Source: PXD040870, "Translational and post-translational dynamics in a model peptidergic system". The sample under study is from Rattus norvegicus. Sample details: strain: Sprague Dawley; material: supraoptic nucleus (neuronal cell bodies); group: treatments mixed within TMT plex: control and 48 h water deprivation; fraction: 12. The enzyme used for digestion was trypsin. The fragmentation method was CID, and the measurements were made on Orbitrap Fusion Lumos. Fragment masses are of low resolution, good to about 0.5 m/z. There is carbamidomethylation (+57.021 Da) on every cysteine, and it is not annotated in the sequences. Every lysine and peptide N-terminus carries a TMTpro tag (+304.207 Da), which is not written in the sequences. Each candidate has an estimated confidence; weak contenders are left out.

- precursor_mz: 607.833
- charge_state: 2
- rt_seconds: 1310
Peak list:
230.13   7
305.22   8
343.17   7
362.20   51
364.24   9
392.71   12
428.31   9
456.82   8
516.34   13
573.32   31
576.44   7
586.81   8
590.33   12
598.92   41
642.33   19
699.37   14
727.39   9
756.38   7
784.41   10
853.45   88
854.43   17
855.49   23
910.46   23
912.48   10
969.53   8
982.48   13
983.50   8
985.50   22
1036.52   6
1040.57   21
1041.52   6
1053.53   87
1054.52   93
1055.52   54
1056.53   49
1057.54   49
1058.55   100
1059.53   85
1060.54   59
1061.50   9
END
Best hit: GPGGPGGAGGAR 99%
Monoisotopic mass: 1213.6488 Da
Share of listed intensity explained: 34%
Bond coverage: 10 of 11
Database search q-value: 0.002
From protein: Neurogranin (Nrgn, Q04940)
Organism: Rattus norvegicus
Observed mass: 1213.651 Da
Peptide ends: one end was not made by the enzyme
Fragment ions: [(853.45, "y11"), (362.20, "b1"), (598.92, "prec-H2O²⁺"), (573.32, "b4"), (855.49, "b8"), (1040.57, "b11"), (642.33, "y8"), (854.43, "y11 isotope"), (699.37, "y9"), (516.34, "b3"), (912.48, "b9"), (784.41, "b7"), (727.39, "b6"), (969.53, "b10"), (756.38, "y10"), (343.17, "y4-NH3"), (1041.52, "b11 isotope")]